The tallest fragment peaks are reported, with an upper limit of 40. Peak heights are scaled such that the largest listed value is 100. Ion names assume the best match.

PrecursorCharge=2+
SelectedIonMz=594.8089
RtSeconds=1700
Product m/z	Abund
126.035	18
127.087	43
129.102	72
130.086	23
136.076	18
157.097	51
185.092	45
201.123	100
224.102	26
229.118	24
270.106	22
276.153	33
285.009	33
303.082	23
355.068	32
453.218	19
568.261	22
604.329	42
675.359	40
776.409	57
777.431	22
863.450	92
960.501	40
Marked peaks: 276.153 (y2); 604.329 (y6); 675.359 (y7); 776.409 (y8); 863.450 (y9); 960.501 (y10); 229.118 (b2); 129.102 (y1-H2O); 130.086 (y1-NH3); 201.123 (a2); 157.097 (internal PS-CO); 185.092 (internal PS)
Sequences that fit:
1. VEPSTAGATVEK	99%
Mods: none
Elemental formula: C50H85N13O20
Theoretical neutral mass: 1187.6034 Da
Precursor error: -0.1 ppm
Share of listed intensity explained: 69%
Bonds covered: 6 of 11
Source protein: Urea amidolyase (KXV57_001045, A0A8H4I4S6)
Species: Aspergillus fumigatus
Measured neutral mass: 1187.603 Da

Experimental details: The material is from Aspergillus fumigatus CEA10. Proteolytic enzyme: trypsin. Data acquired on Q Exactive HF.